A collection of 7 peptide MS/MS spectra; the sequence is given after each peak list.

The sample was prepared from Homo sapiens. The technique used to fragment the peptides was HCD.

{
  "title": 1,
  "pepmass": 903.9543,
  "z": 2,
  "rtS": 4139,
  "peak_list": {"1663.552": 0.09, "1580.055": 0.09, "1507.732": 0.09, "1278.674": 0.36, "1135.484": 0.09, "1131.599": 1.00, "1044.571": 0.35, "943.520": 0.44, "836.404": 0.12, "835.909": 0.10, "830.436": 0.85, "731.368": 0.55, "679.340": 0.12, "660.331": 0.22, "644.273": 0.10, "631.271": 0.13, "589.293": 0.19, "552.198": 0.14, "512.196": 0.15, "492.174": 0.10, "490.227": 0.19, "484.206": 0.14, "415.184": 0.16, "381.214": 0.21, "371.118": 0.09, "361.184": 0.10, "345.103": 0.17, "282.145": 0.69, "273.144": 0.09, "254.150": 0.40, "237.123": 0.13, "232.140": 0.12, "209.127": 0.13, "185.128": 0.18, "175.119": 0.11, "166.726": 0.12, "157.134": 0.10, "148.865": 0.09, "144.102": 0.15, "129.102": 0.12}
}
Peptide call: LADDNFSTIVAAVEEGR
Estimated probability: 0.99
Identified fragments: a2 at 157.134 | y1 at 175.119 | b2 at 185.128 | y2 at 232.140 | b3-18 at 282.145 | int DDN at 345.103 | y3 at 361.184 | b4 at 415.184 | y4 at 490.227 | int DDNF at 492.174 | b5-17 at 512.196 | y5 at 589.293 | y6 at 660.331 | y7 at 731.368 | y8 at 830.436 | y9 at 943.520 | y10 at 1044.571 | y11 at 1131.599 | y12 at 1278.674 | y14 at 1507.732

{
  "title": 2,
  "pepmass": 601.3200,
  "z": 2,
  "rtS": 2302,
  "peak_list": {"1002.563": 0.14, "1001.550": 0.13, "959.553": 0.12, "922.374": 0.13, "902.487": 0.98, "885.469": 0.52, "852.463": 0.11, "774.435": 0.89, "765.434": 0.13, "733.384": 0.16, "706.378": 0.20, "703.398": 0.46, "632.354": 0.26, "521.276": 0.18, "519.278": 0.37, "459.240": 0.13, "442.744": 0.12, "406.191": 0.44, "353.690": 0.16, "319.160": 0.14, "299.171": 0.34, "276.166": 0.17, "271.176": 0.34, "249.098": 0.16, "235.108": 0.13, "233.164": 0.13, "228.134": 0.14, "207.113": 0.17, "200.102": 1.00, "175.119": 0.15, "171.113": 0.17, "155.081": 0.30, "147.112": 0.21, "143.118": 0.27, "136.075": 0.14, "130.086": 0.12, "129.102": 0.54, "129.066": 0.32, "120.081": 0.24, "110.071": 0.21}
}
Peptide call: GAAVQAAILSGDK with an M+1 precursor
Estimated probability: 0.90
Identified fragments: b2 at 129.066 | y1-18 at 129.102 | y1-17 at 130.086 | int AV-28 at 143.118 | y1 at 147.112 | int AV at 171.113 | b3 at 200.102 | int VQ at 228.134 | a4 at 271.176 | b4 at 299.171 | y3 at 319.160 | y4 at 406.191 | y9-18^2 at 442.744 | y5 at 519.278 | y6 at 632.354 | y7 at 703.398 | y8 at 774.435 | y9-17 at 885.469 | y9 at 902.487 | y10 at 1001.550

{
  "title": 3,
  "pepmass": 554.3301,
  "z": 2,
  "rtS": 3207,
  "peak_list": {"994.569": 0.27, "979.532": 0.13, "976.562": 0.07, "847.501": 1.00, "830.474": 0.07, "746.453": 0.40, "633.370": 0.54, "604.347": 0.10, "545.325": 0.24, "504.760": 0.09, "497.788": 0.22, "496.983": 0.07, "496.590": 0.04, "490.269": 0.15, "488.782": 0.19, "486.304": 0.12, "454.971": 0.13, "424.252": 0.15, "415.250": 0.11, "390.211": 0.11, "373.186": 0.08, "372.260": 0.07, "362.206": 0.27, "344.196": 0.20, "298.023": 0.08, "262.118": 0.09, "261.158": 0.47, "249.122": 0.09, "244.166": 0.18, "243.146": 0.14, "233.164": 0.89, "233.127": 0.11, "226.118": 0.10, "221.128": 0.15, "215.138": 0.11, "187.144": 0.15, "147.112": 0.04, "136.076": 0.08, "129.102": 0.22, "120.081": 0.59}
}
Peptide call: IFTLFNKPK
Estimated probability: 0.99
Identified fragments: immonium F at 120.081 | y1-18 at 129.102 | y1 at 147.112 | int TL-28 at 187.144 | int TL at 215.138 | int FT-28 at 221.128 | a2 at 233.164 | b2-18 at 243.146 | y2 at 244.166 | int FT at 249.122 | b2 at 261.158 | int FN at 262.118 | b3-18 at 344.196 | b3 at 362.206 | y3 at 372.260 | int FNK at 390.211 | y7-18^2 at 415.250 | y7^2 at 424.252 | y4 at 486.304 | y8-18^2 at 488.782 | y8^2 at 497.788 | p-18^2 at 545.325 | b5-18 at 604.347 | y5 at 633.370 | y6 at 746.453 | y7-17 at 830.474 | y7 at 847.501 | y8-18 at 976.562 | y8 at 994.569

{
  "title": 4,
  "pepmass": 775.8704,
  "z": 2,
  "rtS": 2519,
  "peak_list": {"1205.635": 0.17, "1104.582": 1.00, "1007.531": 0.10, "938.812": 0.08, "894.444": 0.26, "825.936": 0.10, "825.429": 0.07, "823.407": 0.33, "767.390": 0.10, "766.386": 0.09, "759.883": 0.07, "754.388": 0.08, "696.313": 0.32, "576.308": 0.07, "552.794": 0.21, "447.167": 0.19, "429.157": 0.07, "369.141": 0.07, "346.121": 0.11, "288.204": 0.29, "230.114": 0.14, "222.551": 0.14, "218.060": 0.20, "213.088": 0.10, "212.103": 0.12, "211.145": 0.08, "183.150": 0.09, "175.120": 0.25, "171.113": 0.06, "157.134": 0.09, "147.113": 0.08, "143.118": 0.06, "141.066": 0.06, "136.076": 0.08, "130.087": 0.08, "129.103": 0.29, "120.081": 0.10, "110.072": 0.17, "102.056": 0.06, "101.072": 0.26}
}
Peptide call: GC(cam)QTPLAGQQFTSR
Estimated probability: 0.99
Identified fragments: immonium Q at 101.072 | immonium F at 120.081 | y1 at 175.120 | int PL-28 at 183.150 | int PL at 211.145 | int QT-18 at 212.103 | b2 at 218.060 | int QT at 230.114 | b3 at 346.121 | b4-18 at 429.157 | b4 at 447.167 | y10^2 at 552.794 | y6 at 766.386 | y7 at 823.407 | y8 at 894.444 | y9 at 1007.531 | y10 at 1104.582 | y11 at 1205.635

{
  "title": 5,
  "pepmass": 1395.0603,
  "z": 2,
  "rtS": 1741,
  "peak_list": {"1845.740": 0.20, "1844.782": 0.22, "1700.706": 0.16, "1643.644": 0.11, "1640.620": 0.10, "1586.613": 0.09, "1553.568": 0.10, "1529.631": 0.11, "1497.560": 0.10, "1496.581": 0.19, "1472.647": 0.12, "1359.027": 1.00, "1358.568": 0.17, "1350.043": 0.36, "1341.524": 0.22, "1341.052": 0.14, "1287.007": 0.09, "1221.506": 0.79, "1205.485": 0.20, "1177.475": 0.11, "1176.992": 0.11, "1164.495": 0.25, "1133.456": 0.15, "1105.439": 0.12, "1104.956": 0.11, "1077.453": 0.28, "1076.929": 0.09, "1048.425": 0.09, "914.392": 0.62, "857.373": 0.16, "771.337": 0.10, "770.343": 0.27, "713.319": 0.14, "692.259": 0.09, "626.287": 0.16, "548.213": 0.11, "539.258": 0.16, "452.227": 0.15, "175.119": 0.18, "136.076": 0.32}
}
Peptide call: (ac)-SSYGSGGGSYGSGGGGGGHGSYGSGSSSGGYR
Estimated probability: 0.99
Identified fragments: immonium Y at 136.076 | y1 at 175.119 | y4 at 452.227 | y5 at 539.258 | y6 at 626.287 | y7 at 713.319 | y8 at 770.343 | y9 at 857.373 | y10 at 914.392 | y11 at 1077.453 | y26^2 at 1104.956 | y27^2 at 1133.456 | y12 at 1164.495 | y28^2 at 1176.992 | y29^2 at 1205.485 | y13 at 1221.506 | y30^2 at 1287.007 | y14-17 at 1341.524 | y14 at 1358.568 | y17 at 1529.631 | y20 at 1700.706 | y22 at 1844.782

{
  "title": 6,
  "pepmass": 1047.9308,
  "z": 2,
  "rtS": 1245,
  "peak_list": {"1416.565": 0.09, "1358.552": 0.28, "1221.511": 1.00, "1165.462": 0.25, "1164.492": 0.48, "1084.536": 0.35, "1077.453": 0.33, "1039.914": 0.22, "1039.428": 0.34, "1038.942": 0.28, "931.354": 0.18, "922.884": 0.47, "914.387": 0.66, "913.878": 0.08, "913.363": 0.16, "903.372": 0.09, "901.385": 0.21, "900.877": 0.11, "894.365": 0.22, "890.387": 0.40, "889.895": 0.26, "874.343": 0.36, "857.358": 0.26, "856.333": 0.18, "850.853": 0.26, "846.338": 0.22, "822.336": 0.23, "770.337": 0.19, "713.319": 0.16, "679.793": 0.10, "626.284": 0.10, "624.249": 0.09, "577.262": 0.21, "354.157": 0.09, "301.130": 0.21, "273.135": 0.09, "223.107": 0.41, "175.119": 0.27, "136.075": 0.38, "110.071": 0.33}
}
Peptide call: SYGSGGGGGGHGSYGSGSSSGGYR
Estimated probability: 0.99
Identified fragments: immonium H at 110.071 | immonium Y at 136.075 | y1 at 175.119 | a2 at 223.107 | y6 at 626.284 | y14^2 at 679.793 | y7 at 713.319 | y8 at 770.337 | y19^2 at 822.336 | a11 at 846.338 | y20^2 at 850.853 | b11-18 at 856.333 | y9 at 857.358 | b11 at 874.343 | y21^2 at 894.365 | b12-18 at 913.363 | y22-18^2 at 913.878 | y10 at 914.387 | y22^2 at 922.884 | b12 at 931.354 | p-18^2 at 1038.942 | p-17^2 at 1039.428 | y11 at 1077.453 | y12 at 1164.492 | y13 at 1221.511 | y14 at 1358.552

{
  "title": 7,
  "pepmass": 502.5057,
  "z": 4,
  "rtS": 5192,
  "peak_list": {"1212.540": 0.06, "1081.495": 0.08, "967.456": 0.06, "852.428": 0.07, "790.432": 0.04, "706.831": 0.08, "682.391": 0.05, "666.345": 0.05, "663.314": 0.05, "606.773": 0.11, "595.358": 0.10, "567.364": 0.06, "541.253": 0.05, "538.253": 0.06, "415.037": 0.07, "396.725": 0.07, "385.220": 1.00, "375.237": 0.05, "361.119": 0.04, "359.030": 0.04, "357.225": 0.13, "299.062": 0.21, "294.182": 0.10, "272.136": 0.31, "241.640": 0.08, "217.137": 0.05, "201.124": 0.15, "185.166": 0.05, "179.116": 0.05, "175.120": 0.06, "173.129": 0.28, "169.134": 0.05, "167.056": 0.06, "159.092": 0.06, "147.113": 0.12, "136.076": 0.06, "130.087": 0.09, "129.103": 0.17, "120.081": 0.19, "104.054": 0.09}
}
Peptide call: RDIPLSLMNDWKDEFK
Estimated probability: 0.99
Identified fragments: immonium M at 104.054 | immonium F at 120.081 | y1-18 at 129.103 | y1-17 at 130.087 | y1 at 147.113 | immonium W at 159.092 | int LS-28 at 173.129 | int LS at 201.124 | b4^2 at 241.640 | b2 at 272.136 | y2 at 294.182 | a3 at 357.225 | int MND at 361.119 | b3 at 385.220 | y4 at 538.253 | y8^2 at 541.253 | a5 at 567.364 | b5 at 595.358 | y9^2 at 606.773 | y10^2 at 663.314 | y5 at 666.345 | b6 at 682.391 | y11^2 at 706.831 | y6 at 852.428 | y7 at 967.456 | y8 at 1081.495 | y9 at 1212.540